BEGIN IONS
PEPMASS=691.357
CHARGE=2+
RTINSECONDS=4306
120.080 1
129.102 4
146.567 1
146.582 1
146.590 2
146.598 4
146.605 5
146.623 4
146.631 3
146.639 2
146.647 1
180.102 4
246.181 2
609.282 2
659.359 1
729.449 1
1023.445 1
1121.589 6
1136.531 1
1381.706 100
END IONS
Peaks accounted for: 246.181 y2 +KV | 729.449 y6 | 1121.589 y9 +DNY | 1023.445 b8 | 1136.531 b9 +L | 659.359 parent-CH4SO++ | 1381.706 parent
Interpretation: LM[Oxidation]DNYQEILKV
Confidence: 0.90
Formula: C61H100N14O20S | Theoretical neutral mass: 1380.6959 Da | Intensity explained: 77% | Bonds covered: 4 of 10 | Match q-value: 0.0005 | Protein match: DEP domain-containing protein 1B (DEPDC1B, Q8WUY9) | Stretches of unproven order: L1-M2, D3-Y5, Q6-I8, K10-V11

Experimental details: The sample material stems from Homo sapiens. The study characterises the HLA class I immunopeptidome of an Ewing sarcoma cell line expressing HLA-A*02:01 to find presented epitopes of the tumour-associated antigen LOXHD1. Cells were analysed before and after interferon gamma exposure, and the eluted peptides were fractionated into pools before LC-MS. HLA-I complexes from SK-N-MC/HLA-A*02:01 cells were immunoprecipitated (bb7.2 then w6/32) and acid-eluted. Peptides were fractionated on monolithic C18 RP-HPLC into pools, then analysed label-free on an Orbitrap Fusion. The sample: run type: fraction series; strain: SK-N-MC expressing HLA-A*02:01; material: cells; health: Ewing sarcoma; treatment: untreated; extract: HLA class I peptides (bb7.2 immunoprecipitation); fraction: 8. Take into account that no protease digestion was applied to these peptides. MS used: Orbitrap Fusion.